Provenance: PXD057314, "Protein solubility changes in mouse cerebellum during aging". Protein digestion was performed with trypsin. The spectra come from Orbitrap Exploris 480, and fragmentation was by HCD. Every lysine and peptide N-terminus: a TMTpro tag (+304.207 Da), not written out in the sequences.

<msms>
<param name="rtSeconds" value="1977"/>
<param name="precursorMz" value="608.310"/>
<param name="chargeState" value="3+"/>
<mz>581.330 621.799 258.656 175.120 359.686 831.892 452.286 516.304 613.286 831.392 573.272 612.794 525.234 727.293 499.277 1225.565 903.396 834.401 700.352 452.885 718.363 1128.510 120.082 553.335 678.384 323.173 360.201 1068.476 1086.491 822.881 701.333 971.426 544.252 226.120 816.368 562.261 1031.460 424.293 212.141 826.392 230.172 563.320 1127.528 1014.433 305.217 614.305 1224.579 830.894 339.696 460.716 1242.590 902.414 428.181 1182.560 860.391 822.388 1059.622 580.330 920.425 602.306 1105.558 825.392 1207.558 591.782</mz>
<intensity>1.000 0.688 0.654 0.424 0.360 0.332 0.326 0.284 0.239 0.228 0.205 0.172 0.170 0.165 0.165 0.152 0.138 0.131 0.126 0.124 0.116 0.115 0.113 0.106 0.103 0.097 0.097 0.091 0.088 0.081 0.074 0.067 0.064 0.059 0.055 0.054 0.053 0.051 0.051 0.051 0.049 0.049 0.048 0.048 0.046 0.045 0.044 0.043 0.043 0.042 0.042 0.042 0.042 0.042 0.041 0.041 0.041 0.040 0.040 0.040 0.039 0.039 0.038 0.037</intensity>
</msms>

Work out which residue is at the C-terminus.
Arginine, written R.

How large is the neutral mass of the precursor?
Multiplying (m/z − 1.00728) by 3 gives a neutral mass of 1821.908 Da.

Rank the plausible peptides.
FEPPQSDSDGQRR
Est. probability: 0.99

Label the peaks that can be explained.
120.082 → imm(F)
175.120 → y1
226.120 → int(PQ)
258.656 → y4(2+)
305.217 → intact tag
323.173 → int(PPQ)
359.686 → y6(2+)
424.293 → a1
428.181 → int(PQSD)
452.286 → b1
460.716 → y8(2+)
499.277 → y4-17
516.304 → y4
525.234 → int(PPQSD)
553.335 → a2
563.320 → b2-18
573.272 → y10(2+)
581.330 → b2
602.306 → precursor-18(3+)
612.794 → y11-18(2+)
613.286 → y11-17(2+)
614.305 → y5-17
621.799 → y11(2+)
678.384 → b3
700.352 → y6-18
701.333 → y6-17
718.363 → y6
816.368 → y7-17
902.414 → y8-18
903.396 → y8-17
920.425 → y8
1031.460 → y9-17
1105.558 → b7
1127.528 → y10-18
1128.510 → y10-17
1224.579 → y11-18
1225.565 → y11-17
1242.590 → y11